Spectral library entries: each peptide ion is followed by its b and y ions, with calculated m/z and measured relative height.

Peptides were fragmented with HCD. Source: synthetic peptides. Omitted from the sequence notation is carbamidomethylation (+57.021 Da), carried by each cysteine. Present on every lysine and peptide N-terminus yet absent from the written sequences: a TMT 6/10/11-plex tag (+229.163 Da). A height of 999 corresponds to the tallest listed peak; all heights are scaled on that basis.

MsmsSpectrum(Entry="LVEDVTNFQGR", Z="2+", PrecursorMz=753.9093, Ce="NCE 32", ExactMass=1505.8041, MZ=[175.119, 232.140, 343.254, 360.199, 442.323, 507.267, 571.365, 621.310, 686.392, 722.358, 785.461, 821.426, 886.508, 936.453, 1000.551, 1065.496, 1147.620, 1164.564, 1275.678, 1332.700], rel_int=[290, 80, 829, 60, 380, 90, 250, 80, 999, 170, 330, 909, 190, 290, 300, 400, 140, 619, 60, 150], label=["y1", "y2", "b1", "y3", "b2", "y4", "b3", "y5", "b4", "y6", "b5", "y7", "b6", "y8", "b7", "y9", "b8", "y10", "b9", "b10"])

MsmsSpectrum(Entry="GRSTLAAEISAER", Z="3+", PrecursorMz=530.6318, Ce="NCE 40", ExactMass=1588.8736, MZ=[175.119, 222.150, 265.666, 287.192, 316.190, 372.732, 375.199, 408.250, 443.769, 462.231, 508.290, 564.832, 575.315, 608.348, 643.867, 704.357, 708.388, 775.394, 846.432, 886.531, 959.516, 1015.573, 1060.563], rel_int=[829, 160, 70, 90, 120, 80, 410, 260, 240, 519, 999, 270, 539, 390, 110, 260, 200, 350, 320, 70, 100, 140, 80], label=["y1", "b2 2+", "b3 2+", "b1", "b4 2+", "b5 2+", "y3", "b6 2+", "b7 2+", "y4", "b8 2+", "b9 2+", "y5", "b10 2+", "b11 2+", "y6", "b12 2+", "y7", "y8", "b7", "y9", "b8", "y10"])

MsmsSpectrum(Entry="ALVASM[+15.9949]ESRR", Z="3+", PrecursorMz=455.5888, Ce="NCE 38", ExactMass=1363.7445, MZ=[166.114, 175.119, 209.630, 274.151, 301.207, 347.669, 391.185, 414.291, 418.252, 513.360, 547.295, 584.397, 595.824, 671.429], rel_int=[40, 519, 519, 120, 270, 20, 20, 999, 90, 869, 60, 420, 30, 160], label=["y2 2+", "y1", "y3 2+", "y4 2+", "b1", "y5 2+", "y6 2+", "b2", "y3", "b3", "y4", "b4", "b9 2+", "b5"])

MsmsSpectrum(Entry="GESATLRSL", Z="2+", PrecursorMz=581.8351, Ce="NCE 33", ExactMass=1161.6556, MZ=[132.102, 219.134, 287.192, 375.235, 416.234, 472.772, 516.288, 574.303, 589.367, 660.404, 675.351, 747.436, 788.435, 876.479], rel_int=[70, 340, 80, 50, 260, 999, 320, 330, 40, 40, 420, 170, 190, 40], label=["y1", "y2", "b1", "y3", "b2", "b7 2+", "b8 2+", "b4", "y5", "y6", "b5", "y7", "b6", "y8"])

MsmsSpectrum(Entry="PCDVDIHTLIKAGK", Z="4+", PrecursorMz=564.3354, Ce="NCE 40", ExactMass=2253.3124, MZ=[376.276, 431.300, 433.297, 442.627, 480.322, 487.254, 487.842, 504.334, 533.763, 544.384, 584.287, 594.908, 602.281, 663.437, 701.349, 719.979, 816.376, 861.592, 929.460, 974.676], rel_int=[220, 180, 130, 30, 20, 50, 240, 160, 40, 330, 30, 599, 330, 100, 60, 20, 999, 40, 220, 20], label=["y1", "y4 2+", "y2", "y8 3+", "y9 3+", "b2", "y5 2+", "y3", "b7 2+", "y6 2+", "b8 2+", "y7 2+", "b3", "y8 2+", "b4", "y9 2+", "b5", "y4", "b6", "y5"])